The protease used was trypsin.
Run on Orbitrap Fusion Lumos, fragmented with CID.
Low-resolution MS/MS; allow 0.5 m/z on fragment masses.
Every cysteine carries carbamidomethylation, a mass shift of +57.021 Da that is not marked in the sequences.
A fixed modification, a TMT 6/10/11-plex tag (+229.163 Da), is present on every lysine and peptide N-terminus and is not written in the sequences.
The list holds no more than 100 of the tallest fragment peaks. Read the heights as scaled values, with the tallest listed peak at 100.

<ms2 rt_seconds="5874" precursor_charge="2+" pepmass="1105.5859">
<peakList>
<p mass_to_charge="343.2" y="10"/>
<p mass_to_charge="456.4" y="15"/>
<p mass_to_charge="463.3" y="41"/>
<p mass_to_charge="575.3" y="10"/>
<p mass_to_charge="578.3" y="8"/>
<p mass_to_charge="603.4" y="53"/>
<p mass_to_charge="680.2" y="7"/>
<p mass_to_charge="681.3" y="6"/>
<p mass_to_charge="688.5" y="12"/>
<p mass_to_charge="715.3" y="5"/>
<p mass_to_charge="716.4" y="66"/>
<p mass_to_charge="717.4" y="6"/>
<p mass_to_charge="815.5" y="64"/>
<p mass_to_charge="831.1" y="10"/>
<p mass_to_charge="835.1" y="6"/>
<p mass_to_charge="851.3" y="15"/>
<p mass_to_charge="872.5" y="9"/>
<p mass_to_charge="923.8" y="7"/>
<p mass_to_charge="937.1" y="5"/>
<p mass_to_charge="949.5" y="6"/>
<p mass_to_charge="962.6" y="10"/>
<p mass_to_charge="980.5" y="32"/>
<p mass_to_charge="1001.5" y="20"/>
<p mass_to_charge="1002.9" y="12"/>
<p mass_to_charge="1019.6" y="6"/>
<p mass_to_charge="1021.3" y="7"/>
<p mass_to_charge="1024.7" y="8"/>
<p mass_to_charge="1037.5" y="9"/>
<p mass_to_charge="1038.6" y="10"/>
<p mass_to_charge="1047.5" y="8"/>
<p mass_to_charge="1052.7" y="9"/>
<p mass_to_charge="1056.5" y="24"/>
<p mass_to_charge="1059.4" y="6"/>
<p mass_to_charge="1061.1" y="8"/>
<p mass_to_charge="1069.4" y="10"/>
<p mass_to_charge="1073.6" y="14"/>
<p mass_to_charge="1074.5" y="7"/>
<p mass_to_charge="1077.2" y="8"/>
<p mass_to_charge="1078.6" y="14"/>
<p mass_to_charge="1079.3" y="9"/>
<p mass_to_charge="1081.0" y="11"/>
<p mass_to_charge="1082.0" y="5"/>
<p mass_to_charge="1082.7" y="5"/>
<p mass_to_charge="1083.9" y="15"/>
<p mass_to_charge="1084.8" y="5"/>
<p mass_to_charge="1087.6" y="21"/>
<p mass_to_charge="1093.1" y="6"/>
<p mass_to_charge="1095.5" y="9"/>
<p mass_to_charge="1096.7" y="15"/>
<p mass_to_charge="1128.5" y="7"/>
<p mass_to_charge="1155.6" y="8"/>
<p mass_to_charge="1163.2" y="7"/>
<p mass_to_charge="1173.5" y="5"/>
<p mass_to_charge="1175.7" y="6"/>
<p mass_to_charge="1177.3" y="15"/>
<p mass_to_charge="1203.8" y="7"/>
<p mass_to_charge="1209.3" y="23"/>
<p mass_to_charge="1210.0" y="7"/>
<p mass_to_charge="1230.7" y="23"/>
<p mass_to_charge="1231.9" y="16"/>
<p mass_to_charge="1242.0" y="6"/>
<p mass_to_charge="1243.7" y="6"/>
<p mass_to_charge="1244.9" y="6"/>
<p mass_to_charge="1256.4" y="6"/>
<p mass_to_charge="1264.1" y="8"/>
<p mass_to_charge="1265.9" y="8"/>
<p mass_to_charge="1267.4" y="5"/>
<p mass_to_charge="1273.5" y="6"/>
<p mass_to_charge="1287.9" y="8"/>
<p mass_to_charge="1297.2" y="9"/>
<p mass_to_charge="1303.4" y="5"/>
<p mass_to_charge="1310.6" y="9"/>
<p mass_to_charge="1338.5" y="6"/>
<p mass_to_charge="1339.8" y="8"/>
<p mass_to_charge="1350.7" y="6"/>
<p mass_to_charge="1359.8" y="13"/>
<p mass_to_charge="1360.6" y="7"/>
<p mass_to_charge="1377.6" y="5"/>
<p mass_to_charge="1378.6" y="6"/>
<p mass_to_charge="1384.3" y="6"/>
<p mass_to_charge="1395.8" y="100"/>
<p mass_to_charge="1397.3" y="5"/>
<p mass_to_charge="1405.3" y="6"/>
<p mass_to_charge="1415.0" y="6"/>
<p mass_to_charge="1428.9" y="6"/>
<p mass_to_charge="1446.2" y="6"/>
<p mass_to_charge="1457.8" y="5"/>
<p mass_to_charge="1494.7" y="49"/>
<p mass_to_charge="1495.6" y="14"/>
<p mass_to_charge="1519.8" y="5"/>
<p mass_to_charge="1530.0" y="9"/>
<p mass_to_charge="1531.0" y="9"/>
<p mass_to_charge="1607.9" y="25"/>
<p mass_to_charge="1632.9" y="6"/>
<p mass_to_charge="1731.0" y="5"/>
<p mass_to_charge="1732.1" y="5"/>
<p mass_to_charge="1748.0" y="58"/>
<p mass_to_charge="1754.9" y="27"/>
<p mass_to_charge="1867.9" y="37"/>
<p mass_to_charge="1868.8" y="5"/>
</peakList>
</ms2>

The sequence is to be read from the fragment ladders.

A neutral mass of 2209.157 Da follows from the precursor at m/z 1105.5859 with charge 2+.

y series (read from the C-terminus; start 19.018, water plus a proton):
y2 463.3: +444.3 = possibly K(+229.16) + S
y3 578.3: +115.0 = D
y5 851.3: +273.0 = possibly C(+57.02) + L/I, or S + W
y6 980.5: +129.2 = E
y7 1095.5: +115.0 = D
y8 1209.3: +113.8 = N
y9 1338.5: +129.2 = E
y10 1395.8: +57.3 = G
y11 1494.7: +98.9 = V
y12 1607.9: +113.2 = L/I
y13 1754.9: +147.0 = F
y14 1867.9: +113.0 = L/I
Gap between the last y ion and the whole peptide (MH+): 342.3 = L/I with the terminal +229.16

The b ladder begins at 1.007 (a proton) and is read from the N-terminus:
b1 343.2: +342.2 = L/I with the terminal +229.16
b2 456.4: +113.2 = L/I
b3 603.4: +147.0 = F
b4 716.4: +113.0 = L/I
b5 815.5: +99.1 = V
b6 872.5: +57.0 = G
b7 1001.5: +129.0 = E
b9 1230.7: +229.2 = possibly D + N, or Q + T
b10 1359.8: +129.1 = E
b11 1519.8: +160.0 = C(+57.02)
b12 1632.9: +113.1 = L/I
b13 1748.0: +115.1 = D
(MH+ - H2O) less the final b ion: 444.2 = possibly K(+229.16) + S

These singly charged ions give only part of the sequence: LLFLVGENDECLD[444.3]. L = Leu or Ile.

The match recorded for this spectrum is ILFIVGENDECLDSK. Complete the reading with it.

444.3: SK[TMT6plex], 444.290 by calculation
Its calculated mass is 2209.171 Da, and the precursor gives 2209.157.

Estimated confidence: 90%
Interpreted peaks:
* 343.2 = b1
* 456.4 = b2
* 463.3 = y2
* 575.3 = a3
* 578.3 = y3
* 603.4 = b3
* 688.5 = a4
* 716.4 = b4
* 717.4 = b4 M+1
* 815.5 = b5
* 851.3 = y5
* 872.5 = b6
* 980.5 = y6
* 1001.5 = b7
* 1087.6 = a8
* 1095.5 = y7
* 1096.7 = p-H2O 2+
* 1209.3 = y8
* 1230.7 = b9
* 1338.5 = y9
* 1359.8 = b10
* 1360.6 = b10 M+1
* 1377.6 = y10-H2O
* 1378.6 = y10-NH3
* 1395.8 = y10
* 1494.7 = y11
* 1495.6 = y11 M+1
* 1519.8 = b11
* 1607.9 = y12
* 1632.9 = b12
* 1748.0 = b13
* 1754.9 = y13
* 1867.9 = y14
* 1868.8 = y14 M+1